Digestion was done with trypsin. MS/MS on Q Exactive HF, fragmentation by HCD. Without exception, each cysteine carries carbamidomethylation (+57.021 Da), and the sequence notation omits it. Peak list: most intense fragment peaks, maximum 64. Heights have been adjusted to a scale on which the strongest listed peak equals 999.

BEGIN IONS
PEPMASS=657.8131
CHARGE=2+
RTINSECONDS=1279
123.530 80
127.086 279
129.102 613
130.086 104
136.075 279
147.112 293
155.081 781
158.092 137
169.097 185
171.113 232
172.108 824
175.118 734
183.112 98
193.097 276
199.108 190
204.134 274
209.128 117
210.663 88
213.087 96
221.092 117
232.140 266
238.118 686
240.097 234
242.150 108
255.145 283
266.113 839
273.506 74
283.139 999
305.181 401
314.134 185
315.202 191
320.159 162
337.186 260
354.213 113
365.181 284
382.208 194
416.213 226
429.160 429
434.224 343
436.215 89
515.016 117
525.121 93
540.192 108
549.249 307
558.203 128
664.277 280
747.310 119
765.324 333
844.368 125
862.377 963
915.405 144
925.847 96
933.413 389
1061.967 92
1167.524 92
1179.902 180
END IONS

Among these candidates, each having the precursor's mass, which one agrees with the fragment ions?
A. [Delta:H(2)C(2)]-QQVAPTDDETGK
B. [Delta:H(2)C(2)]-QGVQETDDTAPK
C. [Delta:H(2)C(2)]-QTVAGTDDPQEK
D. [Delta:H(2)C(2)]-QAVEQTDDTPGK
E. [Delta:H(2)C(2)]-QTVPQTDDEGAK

[Delta:H(2)C(2)]-QQVAPTDDETGK, choice A. Ion types: b and y; matched: 12 for A, 3 for B, 2 for C, 3 for D and 2 for E.

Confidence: very likely
Fragment ions: 283.139 b2 | 862.377 y8 | 266.113 b2-NH3 | 155.081 b1 | 129.102 y1-H2O | 429.160 int PTDD | 305.181 y3 | 933.413 y9 | 434.224 y4 | 765.324 y7 | 549.249 y5 | 147.112 y1 | 365.181 b3-NH3 | 255.145 a2 | 664.277 y6 | 127.086 a1 | 204.134 y2 | 171.113 int VA | 416.213 y4-H2O | 382.208 b3 | 199.108 int PT | 314.134 int PTD | 169.097 int AP | 915.405 y9-H2O | 558.203 int PTDDE | 844.368 y8-H2O | 747.310 y7-H2O | 354.213 a3 | 130.086 y1-NH3 | 436.215 b4-NH3